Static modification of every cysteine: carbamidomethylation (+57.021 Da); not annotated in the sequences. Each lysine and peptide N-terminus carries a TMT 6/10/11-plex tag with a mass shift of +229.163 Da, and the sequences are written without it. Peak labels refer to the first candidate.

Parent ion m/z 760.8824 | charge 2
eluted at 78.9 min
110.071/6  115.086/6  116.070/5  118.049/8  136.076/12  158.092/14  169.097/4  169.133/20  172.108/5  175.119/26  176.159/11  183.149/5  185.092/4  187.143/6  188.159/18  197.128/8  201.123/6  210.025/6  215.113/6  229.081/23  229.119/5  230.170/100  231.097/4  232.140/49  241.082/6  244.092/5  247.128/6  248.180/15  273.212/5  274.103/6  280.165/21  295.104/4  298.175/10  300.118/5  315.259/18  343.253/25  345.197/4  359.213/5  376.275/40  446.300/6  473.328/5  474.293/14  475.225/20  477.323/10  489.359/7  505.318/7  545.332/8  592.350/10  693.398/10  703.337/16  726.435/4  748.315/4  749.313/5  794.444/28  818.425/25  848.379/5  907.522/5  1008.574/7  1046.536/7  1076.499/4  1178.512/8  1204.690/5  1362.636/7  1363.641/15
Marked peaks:
y1 +R: 175.119
y2 +G: 232.140
y4 +QD: 475.225
y6 +LD: 703.337
y11: 1178.512
b1 +L: 343.253
b2 +M: 474.293
b3 +A: 545.332
b6 +TGD: 818.425
b8 +LD: 1046.536
y1-NH3: 158.092
y2-NH3: 215.113
a1: 315.259
a2: 446.300
int(TGD): 274.103
whole tag: 230.170
Candidate sequences:
#1 LMATGDLDQDGR | 99%
Error: -0.1 ppm; Bonds covered: 7 of 11; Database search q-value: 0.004; Protein: Plastin-2 (LCP1, P13796); Position in protein: 57-68; Organism: Homo sapiens; Observed mass: 1519.750 Da

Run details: The sample derives from Homo sapiens. Conditions of this sample: strain: KKU-213; material: biliary tract cancer cells; extract: whole proteome. Proteins were digested with trypsin. Spectra from Q Exactive.